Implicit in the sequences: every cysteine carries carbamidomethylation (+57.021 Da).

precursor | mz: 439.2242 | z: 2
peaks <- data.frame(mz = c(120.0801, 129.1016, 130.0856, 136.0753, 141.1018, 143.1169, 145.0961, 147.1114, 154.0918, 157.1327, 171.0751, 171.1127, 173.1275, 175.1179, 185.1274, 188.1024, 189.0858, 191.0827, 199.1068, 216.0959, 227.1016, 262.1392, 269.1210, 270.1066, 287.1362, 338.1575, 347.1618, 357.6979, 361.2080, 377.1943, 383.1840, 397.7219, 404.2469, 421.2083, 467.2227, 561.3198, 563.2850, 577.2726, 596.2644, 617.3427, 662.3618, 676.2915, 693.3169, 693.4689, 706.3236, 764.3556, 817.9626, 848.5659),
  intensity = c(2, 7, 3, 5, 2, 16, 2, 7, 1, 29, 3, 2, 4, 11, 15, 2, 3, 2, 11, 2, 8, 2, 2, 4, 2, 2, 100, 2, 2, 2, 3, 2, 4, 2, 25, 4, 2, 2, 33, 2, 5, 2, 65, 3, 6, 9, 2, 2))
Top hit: IAPEYER
Confidence: highly likely, 95%
Mods: none; Formula: C39H60N10O13; Monoisotopic mass: 876.4341 Da; Backbone bonds with an ion: 5 of 6; Protein: Protein disulfide-isomerase (pdi-3, G5ED07); Residues: 55-61; Organism: Caenorhabditis elegans; Residues the ladder does not order: Y5-E6
Labelled peaks:
y5(2+): 347.1618
y5: 693.3169
y4: 596.2644
a2: 157.1327
y3: 467.2227
b2: 185.1274
y1: 175.1179
internal PE-CO: 199.1068
y6: 764.3556
internal PE: 227.1016
Y immonium: 136.0753
y2-NH3: 287.1362
y5-H2O(2+): 338.1575
y5-NH3: 676.2915

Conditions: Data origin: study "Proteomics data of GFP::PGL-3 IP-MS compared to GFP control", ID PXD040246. Sample origin: Caenorhabditis elegans. Sample details: material: embryos; treatment: heat stress (26 °C); extract: GFP-Trap immunoprecipitation. Digestion enzyme: trypsin. Run on Orbitrap Exploris 480, fragmented with HCD.